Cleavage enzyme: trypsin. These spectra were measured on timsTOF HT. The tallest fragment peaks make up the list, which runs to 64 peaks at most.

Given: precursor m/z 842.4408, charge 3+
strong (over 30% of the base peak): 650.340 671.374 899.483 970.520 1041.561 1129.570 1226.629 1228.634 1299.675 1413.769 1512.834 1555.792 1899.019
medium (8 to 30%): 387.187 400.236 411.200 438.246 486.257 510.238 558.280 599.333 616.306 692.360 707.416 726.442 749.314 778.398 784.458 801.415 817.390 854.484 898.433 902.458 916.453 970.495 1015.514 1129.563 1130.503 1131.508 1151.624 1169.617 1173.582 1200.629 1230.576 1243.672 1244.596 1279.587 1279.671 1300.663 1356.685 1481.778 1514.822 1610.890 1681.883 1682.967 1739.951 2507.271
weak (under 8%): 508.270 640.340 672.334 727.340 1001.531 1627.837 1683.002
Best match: ALGWSTSNVVNVAGQAADLPDAAVAK
Probability: 0.99
PTMs: none
Molecular formula: C110H177N31O37
Error: +3.3 ppm
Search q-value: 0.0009
Source protein: Uncharacterized protein (A0A6M4B9K2)
Protein positions: 167-192
Observed mass: 2524.301 Da
Termini: one end was not made by the enzyme
Residues whose order the peaks leave open: A1-T6, S7-N8, P20-K26
Identified fragments:
mz,ion
671.374,y_7
784.458,y_8
899.483,y_9
970.520,y_10
1041.561,y_11
1169.617,y_12
1226.629,y_13
616.306,b_6
817.390,b_8
916.453,b_9
1015.514,b_10
1129.563,b_11
1228.634,b_12
1299.675,b_13
1356.685,b_14
1555.792,b_16
1279.671,y_14-H2O
640.340,y_14-H2O^2
898.433,b_9-H2O